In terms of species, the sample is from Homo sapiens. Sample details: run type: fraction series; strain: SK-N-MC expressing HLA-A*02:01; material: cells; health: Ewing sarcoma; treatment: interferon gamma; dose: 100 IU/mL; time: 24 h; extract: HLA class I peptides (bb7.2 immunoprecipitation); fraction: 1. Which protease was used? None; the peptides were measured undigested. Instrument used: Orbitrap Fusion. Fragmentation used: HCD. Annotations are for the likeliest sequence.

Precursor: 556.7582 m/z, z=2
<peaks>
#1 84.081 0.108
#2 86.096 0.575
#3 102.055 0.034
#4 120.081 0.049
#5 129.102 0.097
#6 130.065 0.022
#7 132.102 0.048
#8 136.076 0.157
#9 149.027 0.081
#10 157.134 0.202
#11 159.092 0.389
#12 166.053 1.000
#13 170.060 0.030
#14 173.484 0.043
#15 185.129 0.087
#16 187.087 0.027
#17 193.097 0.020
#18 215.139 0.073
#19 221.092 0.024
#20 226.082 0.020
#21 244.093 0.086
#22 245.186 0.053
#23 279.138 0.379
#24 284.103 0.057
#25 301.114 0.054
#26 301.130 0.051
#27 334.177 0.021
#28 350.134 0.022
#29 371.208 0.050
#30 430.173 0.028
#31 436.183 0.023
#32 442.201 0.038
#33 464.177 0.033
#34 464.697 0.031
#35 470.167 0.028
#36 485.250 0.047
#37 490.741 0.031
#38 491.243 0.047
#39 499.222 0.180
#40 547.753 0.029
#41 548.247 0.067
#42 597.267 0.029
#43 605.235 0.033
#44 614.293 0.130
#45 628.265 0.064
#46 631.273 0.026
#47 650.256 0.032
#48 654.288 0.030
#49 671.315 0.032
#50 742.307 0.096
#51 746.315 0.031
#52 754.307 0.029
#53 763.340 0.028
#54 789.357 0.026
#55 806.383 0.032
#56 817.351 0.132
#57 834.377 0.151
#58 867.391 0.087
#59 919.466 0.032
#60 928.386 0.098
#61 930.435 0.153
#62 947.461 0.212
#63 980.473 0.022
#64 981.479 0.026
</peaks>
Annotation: 166.053 y1 +M(ox) | 279.138 y2 +I | 442.201 y3 +Y | 499.222 y4 +G | 628.265 y5 +E | 742.307 y6 +N | 928.386 y7 +W | 185.129 b2 +AL | 371.208 b3 +W | 485.250 b4 +N | 614.293 b5 +E | 671.315 b6 +G | 834.377 b7 +Y | 947.461 b8 +I | 215.139 y2-CH4SO | 597.267 b5-NH3 | 654.288 b6-NH3 | 817.351 b7-NH3 | 930.435 b8-NH3 | 157.134 a2 | 806.383 a7 | 919.466 a8 | 547.753 precursor-H2O++ | 548.247 precursor-NH3++ | 193.097 internal-GY-CO | 221.092 internal-GY | 226.082 internal-NE-H2O | 244.093 internal-NE | 301.114 internal-NEG | 301.130 internal-WN | 334.177 internal-GYI | 350.134 internal-EGY | 430.173 internal-WNE | 464.177 internal-NEGY | 86.096 immonium L/I | 102.055 immonium E | 136.076 immonium Y | 159.092 immonium W
Best candidate: ALWNEGYIM(ox) (0.99)
Modified residues: oxidation on M9 | Monoisotopic mass: 1111.5008 Da | Precursor error: +0.9 ppm | Cleavages seen: 7 of 8 | Residues the ladder does not order: A1-L2